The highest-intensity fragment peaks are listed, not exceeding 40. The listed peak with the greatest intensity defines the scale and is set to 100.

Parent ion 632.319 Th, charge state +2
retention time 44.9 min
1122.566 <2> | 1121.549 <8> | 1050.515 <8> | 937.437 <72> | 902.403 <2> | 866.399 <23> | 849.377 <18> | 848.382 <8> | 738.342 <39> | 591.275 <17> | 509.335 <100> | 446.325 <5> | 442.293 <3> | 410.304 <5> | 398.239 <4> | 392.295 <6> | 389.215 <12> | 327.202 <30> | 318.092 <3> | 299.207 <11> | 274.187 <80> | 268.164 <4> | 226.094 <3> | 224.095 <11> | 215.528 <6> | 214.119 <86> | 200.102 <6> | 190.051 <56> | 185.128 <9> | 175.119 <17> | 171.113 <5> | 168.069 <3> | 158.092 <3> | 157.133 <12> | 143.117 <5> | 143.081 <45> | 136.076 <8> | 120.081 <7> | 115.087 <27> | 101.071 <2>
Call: [Carbamyl]-VAIAQFSDDVR
Probability correct: 90%
Molecular formula: C54H86N16O19
Theoretical neutral mass: 1262.6255 Da
Intensity explained: 71%
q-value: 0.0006
Organism: Mus musculus
Order not fixed by the main ion series: S7-D8
Peak annotations:
1122.566 <2> <?> | 1121.549 <8> <y10> | 1050.515 <8> <y9> | 937.437 <72> <y8> | 902.403 <2> <?> | 866.399 <23> <y7> | 849.377 <18> <y7-NH3> | 848.382 <8> <y7-H2O> | 738.342 <39> <y6> | 591.275 <17> <y5> | 509.335 <100> <?> | 446.325 <5> <?> | 442.293 <3> <?> | 410.304 <5> <?> | 398.239 <4> <b4> | 392.295 <6> <?> | 389.215 <12> <y3> | 327.202 <30> <b3> | 318.092 <3> <int SDD> | 299.207 <11> <a3> | 274.187 <80> <y2> | 268.164 <4> <?> | 226.094 <3> <?> | 224.095 <11> <?> | 215.528 <6> <?> | 214.119 <86> <b2> | 200.102 <6> <int AQ> | 190.051 <56> <?> | 185.128 <9> <int AI> | 175.119 <17> <y1> | 171.113 <5> <?> | 168.069 <3> <?> | 158.092 <3> <y1-NH3> | 157.133 <12> <int AI-CO> | 143.117 <5> <?> | 143.081 <45> <b1> | 136.076 <8> <?> | 120.081 <7> <F immonium> | 115.087 <27> <a1> | 101.071 <2> <Q immonium>

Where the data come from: The analysed material came from Mus musculus. The study asks whether intra-articular senolytic treatment (UBX0101, a p53/MDM2 interaction inhibitor) changes oxidative post-translational modifications (advanced glycation and lipoxidation end products) and protein abundance in knee joint cartilage of young and aged mice with surgically induced osteoarthritis. Young (10 week) and aged (19 month) male mice received anterior cruciate ligament transection and then vehicle or UBX0101 injections, and cartilage proteins were analysed by label-free proteomics. Experimental condition: strain: C57BL/6; material: knee joint cartilage; health: osteoarthritis (anterior cruciate ligament transection). Digestion was done with trypsin. The experiment used Q Exactive HF as its mass spectrometer.